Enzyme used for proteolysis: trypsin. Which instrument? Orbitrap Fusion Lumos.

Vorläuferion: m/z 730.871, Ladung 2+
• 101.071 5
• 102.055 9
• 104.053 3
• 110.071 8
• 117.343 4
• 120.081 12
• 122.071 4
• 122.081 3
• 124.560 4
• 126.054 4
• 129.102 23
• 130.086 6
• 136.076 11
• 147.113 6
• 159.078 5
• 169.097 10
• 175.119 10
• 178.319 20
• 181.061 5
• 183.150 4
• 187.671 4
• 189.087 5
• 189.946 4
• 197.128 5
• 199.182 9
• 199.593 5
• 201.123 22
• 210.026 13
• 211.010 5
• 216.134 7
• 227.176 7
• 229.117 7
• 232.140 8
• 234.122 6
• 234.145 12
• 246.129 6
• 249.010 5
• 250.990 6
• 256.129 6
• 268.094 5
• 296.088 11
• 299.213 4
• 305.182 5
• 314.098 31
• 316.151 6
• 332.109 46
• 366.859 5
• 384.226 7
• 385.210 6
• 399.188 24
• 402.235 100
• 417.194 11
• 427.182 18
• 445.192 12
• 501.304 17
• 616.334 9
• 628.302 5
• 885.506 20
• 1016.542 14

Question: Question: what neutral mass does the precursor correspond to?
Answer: 1459.727 Da; that is (m/z − 1.00728) times 2.

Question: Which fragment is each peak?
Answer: [(147.113, "y1+"), (234.145, "y2+"), (305.182, "y3+"), (402.235, "y4+"), (501.304, "y5+"), (616.334, "y6+"), (885.506, "y9+"), (1016.542, "y10+"), (332.109, "b3+"), (445.192, "b4+"), (129.102, "y1-H2O+"), (130.086, "y1-NH3+"), (216.134, "y2-H2O+"), (384.226, "y4-H2O+"), (385.210, "y4-NH3+"), (314.098, "b3-H2O+"), (427.182, "b4-H2O+"), (102.055, "a1+"), (189.087, "a2+"), (159.078, "int AS"), (169.097, "int PA"), (197.128, "int VP"), (201.123, "int DI-CO"), (229.117, "int DI"), (256.129, "int PAS"), (316.151, "int SDI"), (104.053, "immonium M")]

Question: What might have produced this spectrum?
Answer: ESDIMGVLDVPASK
Estimated confidence: high

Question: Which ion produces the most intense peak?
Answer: The peak at m/z 402.235 is assigned to y4+, which represents the last 4 residues (PASK), charge 1+.

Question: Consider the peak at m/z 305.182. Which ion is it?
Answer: It is y3+ at m/z 305.182: the last 3 residues (ASK), charge 1+.

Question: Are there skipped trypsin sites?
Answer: Count: 0.